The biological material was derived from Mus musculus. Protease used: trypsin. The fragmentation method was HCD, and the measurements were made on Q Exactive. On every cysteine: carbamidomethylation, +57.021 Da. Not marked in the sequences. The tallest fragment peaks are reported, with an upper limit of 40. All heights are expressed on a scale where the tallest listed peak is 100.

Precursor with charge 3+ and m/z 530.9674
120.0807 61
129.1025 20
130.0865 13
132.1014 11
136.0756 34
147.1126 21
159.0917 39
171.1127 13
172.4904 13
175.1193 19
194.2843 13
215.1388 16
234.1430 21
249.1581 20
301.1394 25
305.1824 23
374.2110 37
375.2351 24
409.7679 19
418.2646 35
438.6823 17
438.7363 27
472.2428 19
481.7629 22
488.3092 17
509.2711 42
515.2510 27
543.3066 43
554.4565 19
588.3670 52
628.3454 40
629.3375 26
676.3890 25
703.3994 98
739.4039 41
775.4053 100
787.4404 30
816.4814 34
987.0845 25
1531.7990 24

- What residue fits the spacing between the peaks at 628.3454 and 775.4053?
  Difference 147.0599, in line with phenylalanine (F) (residue mass 147.0684).

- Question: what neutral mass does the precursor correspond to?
  Result 1589.880 Da; calc: (m/z − 1.00728) × 3.

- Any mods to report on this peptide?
  Modifications to report: none.

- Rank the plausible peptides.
  ITRQEFIDGILASK
ID confidence: firm, 99%

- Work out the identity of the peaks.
  b6 775.4053
y7 703.3994
F immonium 120.0807
y6 588.3670
y13²⁺ 739.4039
b5 628.3454
y4 418.2646
y8 816.4814
y3 305.1824
y1 147.1126
y2 234.1430
y1-H2O 129.1025
b2 215.1388
internal GI 171.1127
y1-NH3 130.0865

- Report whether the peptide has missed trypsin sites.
  1 found, after R3.

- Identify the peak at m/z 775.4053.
  m/z 775.4053 corresponds to b6, i.e. the first 6 residues (ITRQEF), charge 1+.